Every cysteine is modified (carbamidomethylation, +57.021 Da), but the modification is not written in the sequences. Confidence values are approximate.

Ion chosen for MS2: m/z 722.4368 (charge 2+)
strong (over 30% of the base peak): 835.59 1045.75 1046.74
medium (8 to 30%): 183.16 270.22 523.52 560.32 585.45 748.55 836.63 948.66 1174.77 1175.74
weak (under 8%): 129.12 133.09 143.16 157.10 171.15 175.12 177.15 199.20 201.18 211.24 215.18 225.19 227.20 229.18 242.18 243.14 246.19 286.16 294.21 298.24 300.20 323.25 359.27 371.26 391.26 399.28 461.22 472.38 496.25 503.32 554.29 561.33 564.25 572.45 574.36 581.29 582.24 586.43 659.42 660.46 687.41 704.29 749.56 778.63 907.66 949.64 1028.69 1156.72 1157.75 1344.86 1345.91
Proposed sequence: VGIEPISYLILAR
Assignment confidence: very high
Mods: none
Elemental formula: C68H114N16O18
Matched intensity: 72%
Backbone bonds with an ion: 12 of 12
From protein: Methyltransferase (Tb11.02.2710, Q385R2)
Protein's organism: Trypanosoma brucei
Order taken from the database: none
Fragment assignments: 129.12 = a2, 157.10 = b2, 175.12 = y1, 229.18 = y2-NH3, 242.18 = a3, 246.19 = y2, 270.22 = b3, 359.27 = y3, 371.26 = a4, 399.28 = b4, 472.38 = y4, 496.25 = b5, 523.52 = y9(2+), 585.45 = y5, 586.43 = y5+i, 748.55 = y6, 749.56 = y6+i, 835.59 = y7, 836.63 = y7+i, 948.66 = y8, 949.64 = y8+i, 1028.69 = y9-NH3, 1045.75 = y9, 1046.74 = y9+i, 1156.72 = y10-H2O, 1174.77 = y10, 1175.74 = y10+i, 1344.86 = y12, 1345.91 = y12+i

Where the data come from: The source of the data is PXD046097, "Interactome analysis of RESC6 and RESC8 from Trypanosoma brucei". Sample from Trypanosoma brucei. The sample: strain: procyclic form 29-13; material: mitochondrial extract; extract: streptavidin pulldown of biotinylated proteins; genotype: RESC6-TurboID, RESC14 RNAi. The digest was prepared with trypsin. Mass spectrometer Orbitrap Fusion Lumos, fragmentation HCD. Low-resolution MS/MS; allow 0.5 m/z on fragment masses.